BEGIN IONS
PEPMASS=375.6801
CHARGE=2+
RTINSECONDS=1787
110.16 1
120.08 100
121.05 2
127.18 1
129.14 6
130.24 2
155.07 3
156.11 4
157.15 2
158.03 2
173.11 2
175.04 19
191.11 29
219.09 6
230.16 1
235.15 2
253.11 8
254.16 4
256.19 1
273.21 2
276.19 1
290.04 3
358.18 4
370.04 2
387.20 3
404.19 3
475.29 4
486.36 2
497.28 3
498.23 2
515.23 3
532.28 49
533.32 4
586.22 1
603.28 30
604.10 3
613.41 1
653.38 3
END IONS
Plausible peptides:
1. FAGANDR: confident
Modifications: none | Chemical formula: C31H47N11O11 | Mass error: -0.0 ppm | Matched intensity: 50% | Bonds covered: 6 of 6 | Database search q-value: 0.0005 | Measured neutral mass: 749.346 Da | Stretches of unproven order: none
Identified fragments:
y5: 532.28
y6: 603.28
a2: 191.11
y1: 175.04
b2: 219.09
y5 M+1: 533.32
y4: 475.29
y3-NH3: 387.20
y3: 404.19
y2: 290.04
y6 M+1: 604.10
y5-NH3: 515.23
y2-NH3: 273.21

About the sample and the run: The specimen is from Salmonella phage SPN3US. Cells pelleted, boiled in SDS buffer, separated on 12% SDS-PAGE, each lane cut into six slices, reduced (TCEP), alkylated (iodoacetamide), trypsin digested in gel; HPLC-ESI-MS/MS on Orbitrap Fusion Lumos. The sample: material: cells; medium: M9CA medium with glucose. Proteolysis: trypsin. The instrument used was Orbitrap Fusion Lumos. MS2 resolution: low (0.5 m/z tolerance).